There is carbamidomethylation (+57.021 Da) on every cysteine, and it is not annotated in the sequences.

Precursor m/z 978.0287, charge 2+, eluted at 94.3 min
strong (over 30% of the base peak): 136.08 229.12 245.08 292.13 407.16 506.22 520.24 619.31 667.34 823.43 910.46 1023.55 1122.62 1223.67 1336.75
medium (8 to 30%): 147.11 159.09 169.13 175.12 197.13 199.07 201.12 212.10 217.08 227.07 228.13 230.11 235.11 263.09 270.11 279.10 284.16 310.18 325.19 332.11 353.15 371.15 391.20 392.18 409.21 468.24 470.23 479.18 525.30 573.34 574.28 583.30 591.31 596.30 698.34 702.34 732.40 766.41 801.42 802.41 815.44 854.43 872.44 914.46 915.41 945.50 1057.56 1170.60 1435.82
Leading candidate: IDYQVLTVLSGVAQSAYK - almost certain, 99%
Mods: none; Chemical formula: C89H143N21O28; Monoisotopic mass: 1954.0411 Da; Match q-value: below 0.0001; From protein: Adenylosuccinate lyase (Adsl, D8LG38); Position in protein: 257-274; Species: Ectocarpus siliculosus
Fragment ions:
147.11	y1
310.18	y2
468.24	y4
596.30	y5
667.34	y6
766.41	y7
823.43	y8
910.46	y9
1023.55	y10
1122.62	y11
1223.67	y12
1336.75	y13
1435.82	y14
229.12	b2
392.18	b3
520.24	b4
619.31	b5
732.40	b6
201.12	a2
591.31	a5
228.13	QV internal
235.11	AY internal
279.10	DY internal
292.13	YQ internal
391.20	YQV internal
407.16	DYQ internal
506.22	DYQV internal
136.08	imm. Y

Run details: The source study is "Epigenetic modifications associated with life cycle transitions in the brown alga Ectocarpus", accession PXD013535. The sample was obtained from Ectocarpus siliculosus. Sample conditions: strain: Ec32; material: histones from isolated nuclei; extract: acid-extracted histones, SDS-PAGE gel band, protease digest. The digest was prepared with trypsin. Acquisition: HCD on Q Exactive HF-X.